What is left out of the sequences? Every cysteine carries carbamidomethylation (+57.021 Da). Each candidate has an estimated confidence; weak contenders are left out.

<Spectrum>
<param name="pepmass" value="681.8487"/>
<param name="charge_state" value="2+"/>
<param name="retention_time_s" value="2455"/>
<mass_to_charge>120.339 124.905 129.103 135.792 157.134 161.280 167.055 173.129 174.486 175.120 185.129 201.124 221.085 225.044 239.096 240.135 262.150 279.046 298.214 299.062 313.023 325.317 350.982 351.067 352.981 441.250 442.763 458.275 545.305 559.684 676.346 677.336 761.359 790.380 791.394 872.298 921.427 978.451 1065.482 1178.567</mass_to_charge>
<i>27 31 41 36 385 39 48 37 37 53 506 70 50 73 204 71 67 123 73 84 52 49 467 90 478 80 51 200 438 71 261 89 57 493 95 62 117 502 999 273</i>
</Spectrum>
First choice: AIISGMNMSPVSR (0.99)
PTMs: none; Error: +2.4 ppm; Bond coverage: 10 of 12
Labelled peaks:
| m/z | ion |
|---|---|
| 1065.482 | y10 |
| 185.129 | b2 |
| 978.451 | y9 |
| 790.380 | y7 |
| 545.305 | y5 |
| 157.134 | a2 |
| 1178.567 | y11 |
| 676.346 | y6 |
| 458.275 | y4 |
| 921.427 | y8 |
| 441.250 | y4-NH3 |
| 298.214 | b3 |
| 201.124 | internal-IS |
| 262.150 | y2 |
| 175.120 | y1 |
| 173.129 | internal-IS-CO |

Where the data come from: Organism of origin: Homo sapiens. Ion dissociation was performed by HCD.